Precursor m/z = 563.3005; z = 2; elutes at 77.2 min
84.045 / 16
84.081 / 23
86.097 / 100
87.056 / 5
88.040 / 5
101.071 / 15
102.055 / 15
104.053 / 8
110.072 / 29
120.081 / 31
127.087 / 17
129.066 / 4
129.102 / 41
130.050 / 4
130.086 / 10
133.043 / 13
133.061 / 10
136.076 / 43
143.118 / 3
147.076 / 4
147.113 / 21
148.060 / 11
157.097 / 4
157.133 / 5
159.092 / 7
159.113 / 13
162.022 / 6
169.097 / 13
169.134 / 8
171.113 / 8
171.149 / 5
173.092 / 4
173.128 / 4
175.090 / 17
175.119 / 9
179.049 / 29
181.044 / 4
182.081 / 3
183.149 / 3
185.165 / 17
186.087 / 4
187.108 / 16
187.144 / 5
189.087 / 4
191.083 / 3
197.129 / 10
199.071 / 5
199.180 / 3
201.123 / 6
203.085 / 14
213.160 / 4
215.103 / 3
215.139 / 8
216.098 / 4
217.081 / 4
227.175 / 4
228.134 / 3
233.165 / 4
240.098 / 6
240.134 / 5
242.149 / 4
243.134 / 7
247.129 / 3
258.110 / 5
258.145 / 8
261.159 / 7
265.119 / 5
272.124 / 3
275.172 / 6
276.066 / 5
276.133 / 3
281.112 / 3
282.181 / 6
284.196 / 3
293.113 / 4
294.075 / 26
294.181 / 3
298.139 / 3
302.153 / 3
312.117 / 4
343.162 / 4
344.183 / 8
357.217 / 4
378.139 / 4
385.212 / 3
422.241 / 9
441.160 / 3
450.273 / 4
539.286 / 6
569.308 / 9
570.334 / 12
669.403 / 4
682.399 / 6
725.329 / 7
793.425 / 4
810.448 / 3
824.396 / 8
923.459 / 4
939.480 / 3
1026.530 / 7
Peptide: VSEQLFFQK - 99%
Formula: C53H80N12O15
Error: -0.1 ppm
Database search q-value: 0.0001
Protein match: AAA+ ATPase domain-containing protein (NEMVEDRAFT_v1g107005, A7S706)
Location: 470-478
Interpreted peaks:
| m/z | ion |
|---|---|
| 84.045 | immonium E-H2O |
| 84.081 | immonium K-NH3 |
| 86.097 | immonium L/I |
| 101.071 | immonium Q |
| 102.055 | immonium E |
| 120.081 | immonium F |
| 129.102 | y1-H2O |
| 130.086 | y1-NH3 |
| 147.113 | y1 |
| 159.113 | a2 |
| 169.097 | b2-H2O |
| 187.108 | b2 |
| 258.145 | y2-NH3 |
| 275.172 | y2 |
| 298.139 | b3-H2O |
| 422.241 | y3 |
| 539.286 | b5-H2O |
| 569.308 | y4 |
| 682.399 | y5 |
| 793.425 | y6-NH3 |
| 810.448 | y6 |
| 939.480 | y7 |
| 1026.530 | y8 |

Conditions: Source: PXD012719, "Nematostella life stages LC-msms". organism=Nematostella vectensis. Proteins were cut into peptides with trypsin. Instrument: Q Exactive, HCD.